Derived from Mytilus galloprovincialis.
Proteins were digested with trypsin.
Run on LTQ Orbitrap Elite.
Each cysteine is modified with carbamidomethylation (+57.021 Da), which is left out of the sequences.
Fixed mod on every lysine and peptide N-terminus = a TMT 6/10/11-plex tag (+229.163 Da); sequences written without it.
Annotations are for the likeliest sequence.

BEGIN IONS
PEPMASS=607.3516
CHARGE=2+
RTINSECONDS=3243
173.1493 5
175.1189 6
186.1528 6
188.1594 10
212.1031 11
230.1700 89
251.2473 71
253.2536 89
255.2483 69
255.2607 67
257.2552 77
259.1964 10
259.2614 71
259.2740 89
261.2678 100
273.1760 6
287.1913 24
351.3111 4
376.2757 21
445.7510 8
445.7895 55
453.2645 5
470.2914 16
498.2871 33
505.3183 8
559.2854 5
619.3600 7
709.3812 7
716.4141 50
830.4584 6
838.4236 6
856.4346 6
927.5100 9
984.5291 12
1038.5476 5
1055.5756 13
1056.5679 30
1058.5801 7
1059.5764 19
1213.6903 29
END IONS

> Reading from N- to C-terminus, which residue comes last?
That is lysine (K).

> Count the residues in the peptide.
7 residues long.

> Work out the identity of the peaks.
cleaved tag (230.17), a1 (259.20), b1 (287.19), y1 (376.28), a3 (470.29), b3 (498.29), y2 (505.32), y3 (619.36), b5 (709.38), y4 (716.41), y5 (830.46), b6 (838.42), y6 (927.51), prec (1213.69)

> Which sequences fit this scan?
GPNPNEK
Confidence in the match: very high, 99%
Runners-up: n/a

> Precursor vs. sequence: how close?
The calculated m/z equals 607.3507; accordingly, the error equals +1.5 ppm.

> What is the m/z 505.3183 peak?
The peak at m/z 505.3183 is the ion y2, which here means the last 2 residues (EK), charge 1+.

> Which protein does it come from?
Far upstream element-binding protein (MGAL_10B027877, A0A8B6FWW3), residues 462 to 468.